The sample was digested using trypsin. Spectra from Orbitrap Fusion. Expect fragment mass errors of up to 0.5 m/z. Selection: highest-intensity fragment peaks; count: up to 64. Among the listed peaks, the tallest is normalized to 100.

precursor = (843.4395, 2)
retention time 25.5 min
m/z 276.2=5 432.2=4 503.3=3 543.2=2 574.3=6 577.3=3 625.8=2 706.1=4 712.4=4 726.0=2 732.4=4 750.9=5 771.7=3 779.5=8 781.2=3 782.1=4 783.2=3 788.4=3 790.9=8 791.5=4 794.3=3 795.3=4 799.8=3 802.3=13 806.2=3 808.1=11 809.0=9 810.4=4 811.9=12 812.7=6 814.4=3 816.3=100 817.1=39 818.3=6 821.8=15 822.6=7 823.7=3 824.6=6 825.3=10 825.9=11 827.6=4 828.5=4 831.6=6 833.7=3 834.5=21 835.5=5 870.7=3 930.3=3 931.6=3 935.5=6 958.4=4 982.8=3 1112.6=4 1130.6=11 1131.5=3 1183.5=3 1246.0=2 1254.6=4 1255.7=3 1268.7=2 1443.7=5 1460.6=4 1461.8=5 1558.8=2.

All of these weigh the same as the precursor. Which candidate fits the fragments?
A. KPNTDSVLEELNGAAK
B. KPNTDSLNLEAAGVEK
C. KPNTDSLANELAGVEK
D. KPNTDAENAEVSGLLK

Option B. Totals of matched b and y ions: 5 for A, 15 for B, 12 for C and 7 for D.

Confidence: 0.99
Explained peaks: 276.2 -> y2 | 432.2 -> y4 | 503.3 -> y5 | 574.3 -> y6 | 779.5 -> y15(2+) | 816.3 -> y8 | 834.5 -> prec-H2O(2+) | 1130.6 -> y11 | 1131.5 -> y11 isotope | 1183.5 -> b11 | 1254.6 -> b12 | 1255.7 -> b12 isotope | 1443.7 -> y14-NH3 | 1460.6 -> y14